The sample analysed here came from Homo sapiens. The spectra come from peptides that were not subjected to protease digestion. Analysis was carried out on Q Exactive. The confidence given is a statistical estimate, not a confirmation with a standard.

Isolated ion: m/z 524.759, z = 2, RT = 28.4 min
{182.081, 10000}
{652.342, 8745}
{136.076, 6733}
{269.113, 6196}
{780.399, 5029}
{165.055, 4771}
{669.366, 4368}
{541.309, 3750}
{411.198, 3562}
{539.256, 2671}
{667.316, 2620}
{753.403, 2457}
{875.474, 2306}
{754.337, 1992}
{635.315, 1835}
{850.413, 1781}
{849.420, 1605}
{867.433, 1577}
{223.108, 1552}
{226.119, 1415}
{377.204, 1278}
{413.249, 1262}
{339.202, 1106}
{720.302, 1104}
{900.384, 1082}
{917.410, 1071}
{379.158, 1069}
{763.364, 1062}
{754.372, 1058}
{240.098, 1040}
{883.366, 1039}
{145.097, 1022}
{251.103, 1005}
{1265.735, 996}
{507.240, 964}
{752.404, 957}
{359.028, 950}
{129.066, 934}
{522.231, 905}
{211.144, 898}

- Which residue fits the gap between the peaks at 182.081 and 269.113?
  For a gap of 87.032, the match is serine (S), with residue mass 87.032.

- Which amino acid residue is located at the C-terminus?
  Tyrosine, Y.

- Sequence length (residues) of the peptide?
  9 amino acid residues.

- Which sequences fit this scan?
  1. IPQGQQQSY (95%)

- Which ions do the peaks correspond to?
  y1 +Y 182.081
y2 +S 269.113
b2 +IP 211.144
b3 +Q 339.202
b6 +GQQ 652.342
b7 +Q 780.399
b8 +S 867.433
y2-18 251.103
y3-18 379.158
y8-18 917.410
b6-17 635.315
b7-17 763.364
b8-18 849.420
b8-17 850.413
a7 752.404
internal PQ 226.119
internal PQGQ 411.198
internal PQGQQ 539.256
internal PQGQQQ 667.316
Imm-Y 136.076

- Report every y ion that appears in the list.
  y1 and y2.

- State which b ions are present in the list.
  b2, b3, b6, b7 and b8.

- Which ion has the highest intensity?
  The m/z 182.081 peak is y1, meaning the last residue (Y), charge 1+.